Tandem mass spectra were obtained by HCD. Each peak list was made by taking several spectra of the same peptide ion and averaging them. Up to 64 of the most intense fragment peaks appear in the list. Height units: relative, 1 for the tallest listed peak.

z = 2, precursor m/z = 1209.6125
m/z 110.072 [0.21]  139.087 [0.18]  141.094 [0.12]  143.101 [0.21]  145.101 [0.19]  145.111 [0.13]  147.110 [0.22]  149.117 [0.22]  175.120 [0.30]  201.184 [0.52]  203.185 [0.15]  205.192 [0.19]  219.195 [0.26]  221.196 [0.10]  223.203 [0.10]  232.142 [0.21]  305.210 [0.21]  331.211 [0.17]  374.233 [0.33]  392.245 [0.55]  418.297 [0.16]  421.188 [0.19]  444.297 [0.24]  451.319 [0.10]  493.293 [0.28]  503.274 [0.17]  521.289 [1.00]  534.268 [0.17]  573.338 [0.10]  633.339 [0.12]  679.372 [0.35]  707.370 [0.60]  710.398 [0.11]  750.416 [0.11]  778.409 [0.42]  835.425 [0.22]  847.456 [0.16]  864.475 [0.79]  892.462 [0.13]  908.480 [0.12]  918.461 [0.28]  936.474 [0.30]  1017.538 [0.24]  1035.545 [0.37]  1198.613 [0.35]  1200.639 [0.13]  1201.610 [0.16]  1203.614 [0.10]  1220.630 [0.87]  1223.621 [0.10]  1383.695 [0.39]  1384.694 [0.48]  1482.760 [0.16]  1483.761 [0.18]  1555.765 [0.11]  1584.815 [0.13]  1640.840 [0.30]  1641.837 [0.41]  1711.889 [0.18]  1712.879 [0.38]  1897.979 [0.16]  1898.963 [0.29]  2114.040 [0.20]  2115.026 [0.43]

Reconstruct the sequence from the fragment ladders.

The precursor at m/z 1209.6125 with charge 2+ has a neutral mass of 2417.210 Da.

The y-ion series, read from the C-terminus, with a start of 19.018 (water plus a proton):
y1 175.120: +156.102 = R
y2 232.142: +57.022 = G
y3 331.211: +99.069 = V
y4 444.297: +113.086 = L/I
y5 573.338: +129.041 = E
y6 710.398: +137.060 = H
y8 864.475: +154.077 = a mass that would fit G + P
y 1220.630: +356.155 = residues not identified by this step
y 1383.695: +163.065 = Y
y 1482.760: +99.065 = V
y 1640.840: +158.080 = a mass that would fit A + S, or G + T
y 1711.889: +71.049 = A
Mass difference, last y ion to MH+: 706.33 = residues not identified by this step

b series, read from the N-terminus, beginning at a proton (1.007):
b1 392.245: +391.238 = S with the terminal +304.21
b2 521.289: +129.044 = E
b3 707.370: +186.081 = W
b4 778.409: +71.039 = A
b5 835.425: +57.016 = G
b6 936.474: +101.049 = T
b7 1035.545: +99.071 = V
b8 1198.613: +163.068 = Y

Reading, N- to C-terminus: [iTRAQ8plex]-SEWAGTVY<356.155><154.077>HELVGR (unresolved stretches are given as masses). Each L may be isoleucine.

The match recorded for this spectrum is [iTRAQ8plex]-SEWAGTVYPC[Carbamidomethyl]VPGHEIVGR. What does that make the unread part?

PC[Carbamidomethyl]V weighs 356.152, for the gap of 356.155.
PG weighs 154.074, for the gap of 154.077.
Calculated mass 2417.210 Da; observed 2417.210 Da.

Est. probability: 99%
Peak labels:
* 110.072 = imm(H)
* 175.120 = y1
* 232.142 = y2
* 305.210 = cleaved tag
* 331.211 = y3
* 392.245 = b1
* 421.188 = int. PGHE
* 444.297 = y4
* 493.293 = a2
* 503.274 = b2-18
* 521.289 = b2
* 534.268 = int. PGHEI
* 573.338 = y5
* 633.339 = int. PGHEIV
* 679.372 = a3
* 707.370 = b3
* 710.398 = y6
* 750.416 = a4
* 778.409 = b4
* 835.425 = b5
* 847.456 = y8-17
* 864.475 = y8
* 908.480 = a6
* 918.461 = b6-18
* 936.474 = b6
* 1017.538 = b7-18
* 1035.545 = b7
* 1198.613 = b8
* 1203.614 = y11-17
* 1220.630 = y11
* 1383.695 = y12
* 1384.694 = y12 13C
* 1482.760 = y13
* 1483.761 = y13 13C
* 1640.840 = y15
* 1641.837 = y15 13C
* 1711.889 = y16